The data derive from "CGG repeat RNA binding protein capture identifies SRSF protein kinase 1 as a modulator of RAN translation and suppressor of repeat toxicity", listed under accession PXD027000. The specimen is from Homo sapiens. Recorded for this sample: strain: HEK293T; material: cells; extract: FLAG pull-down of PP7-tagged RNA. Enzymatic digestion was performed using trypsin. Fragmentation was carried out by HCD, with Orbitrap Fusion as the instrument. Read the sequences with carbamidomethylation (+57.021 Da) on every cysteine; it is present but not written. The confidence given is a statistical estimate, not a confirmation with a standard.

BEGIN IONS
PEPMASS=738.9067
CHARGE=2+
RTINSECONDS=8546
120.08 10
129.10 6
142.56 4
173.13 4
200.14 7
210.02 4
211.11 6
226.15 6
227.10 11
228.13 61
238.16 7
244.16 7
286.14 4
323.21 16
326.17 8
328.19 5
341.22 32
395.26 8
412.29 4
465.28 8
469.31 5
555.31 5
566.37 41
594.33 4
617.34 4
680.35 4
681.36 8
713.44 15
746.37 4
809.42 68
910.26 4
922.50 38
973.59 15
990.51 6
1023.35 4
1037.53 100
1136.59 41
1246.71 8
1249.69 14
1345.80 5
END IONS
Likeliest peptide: LNLVDLAGSENIGR(+6.02)
Certainty: firm, 99%
Alternative assignments: none
PTMs: a heavy SILAC label on R14 | Calculated mass: 1475.8039 Da | Intensity explained: 69% | Protein match: Kinesin-like protein KIF11 (KIF11, P52732) | Neutral mass: 1475.799 Da | Order taken from the database: L1-N2, A7-G8, N11-I12, G13-R14
Annotated peaks:
y_10	1037.53
y_8	809.42
b_2	228.13
y_11	1136.59
y_9	922.50
b_3	341.22
b_3-H2O	323.21
y_12	1249.69
y_6	681.36
y_4	465.28
a_2	200.14
y_2	238.16
b_2-NH3	211.11
LVD internal	328.19
b_5	555.31
y_5	594.33